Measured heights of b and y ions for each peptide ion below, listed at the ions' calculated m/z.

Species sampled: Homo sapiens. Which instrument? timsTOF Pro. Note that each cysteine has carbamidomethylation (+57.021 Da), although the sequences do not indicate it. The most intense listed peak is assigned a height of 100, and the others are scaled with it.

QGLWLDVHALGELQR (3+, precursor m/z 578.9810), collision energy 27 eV
485.251	38	b4
511.791	32	y9^2+
545.304	21	y4
569.304	100	y10^2+
602.326	35	y5
715.410	23	y6
718.886	45	y12^2+
786.447	55	y7
803.939	31	y14^2+
923.506	17	y8

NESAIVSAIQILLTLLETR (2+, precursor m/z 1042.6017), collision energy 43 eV
402.162	94	b4
405.209	28	y3
515.246	100	b5
614.314	77	b6
631.377	46	y5
701.346	42	b7
732.425	49	y6
845.509	41	y7
885.468	64	b9
958.593	69	y8
1013.526	69	b10
1071.677	38	y9
1239.694	25	b12
1312.820	71	y11

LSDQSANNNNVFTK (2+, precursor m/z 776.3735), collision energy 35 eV
248.160	100	y2
316.150	65	b3
395.229	57	y3
444.209	47	b4
494.297	57	y4
531.241	81	b5
602.278	57	b6
608.340	69	y5
716.321	7	b7
722.383	79	y6
830.364	43	b8
836.426	40	y7
944.407	43	b9
950.469	22	y8

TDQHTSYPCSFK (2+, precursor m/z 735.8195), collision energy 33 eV
294.181	47	y2
482.199	56	b4
638.297	76	y5
801.360	100	y6
833.342	57	b7
1324.526	47	b11

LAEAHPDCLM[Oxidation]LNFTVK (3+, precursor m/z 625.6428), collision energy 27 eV
494.297	38	y4
608.340	91	y5
619.320	100	b6
628.804	54	y10^2+
721.424	62	y6
734.347	99	b7
845.900	98	y14^2+
864.908	65	b15^2+
881.419	78	y15^2+
894.377	96	b8

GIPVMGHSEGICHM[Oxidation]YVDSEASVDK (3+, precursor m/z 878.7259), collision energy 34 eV
367.234	60	b4
555.296	100	b6
698.806	51	y12^2+
735.352	63	y7
843.365	79	b15^2+
892.899	27	b16^2+
908.429	29	b9
949.447	23	y9
1232.532	39	y22^2+

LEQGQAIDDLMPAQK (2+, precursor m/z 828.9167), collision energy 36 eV
243.134	82	b2
275.171	100	y2
346.208	79	y3
371.193	92	b3
428.214	62	b4
443.261	40	y4
556.273	54	b5
574.302	57	y5
627.310	49	b6
687.386	35	y6
740.394	78	b7
802.413	61	y7
855.421	28	b8
917.440	75	y8
970.448	24	b9
1030.524	33	y9
1083.532	21	b10
1101.561	56	y10
1214.572	26	b11
1286.641	36	y12
1382.662	34	b13
1414.699	17	y13

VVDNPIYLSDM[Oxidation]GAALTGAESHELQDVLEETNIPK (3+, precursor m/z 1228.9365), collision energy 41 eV
428.214	90	b4
525.267	54	b5
638.351	79	b6
801.414	100	b7
830.425	13	y7
876.444	96	y15^2+
914.498	81	b8
1112.061	88	y20^2+

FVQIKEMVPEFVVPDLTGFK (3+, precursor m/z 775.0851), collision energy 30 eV
438.736	10	b7^2+
438.745	47	y8^2+
488.270	51	b8^2+
674.852	100	b11^2+
674.861	62	y12^2+
724.386	50	b12^2+
724.395	36	y13^2+
876.465	30	b7
876.483	28	y8
975.533	29	b8
975.551	11	y9

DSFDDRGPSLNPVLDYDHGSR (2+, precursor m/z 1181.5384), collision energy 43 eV
319.172	49	y3
456.231	100	y4
734.322	56	y6
962.433	53	y8
1272.597	59	y11

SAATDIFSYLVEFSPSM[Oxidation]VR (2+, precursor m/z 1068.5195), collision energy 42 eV
421.223	58	y3
446.188	35	b5
559.272	100	b6
605.308	83	y5
692.340	71	y6
706.341	26	b7
793.373	74	b8
839.408	54	y7
956.436	31	b9
968.451	40	y8
1067.519	31	y9
1069.520	74	b10
1168.589	23	b11
1180.603	17	y10
1297.631	21	b12
1343.666	16	y11
1444.699	38	b13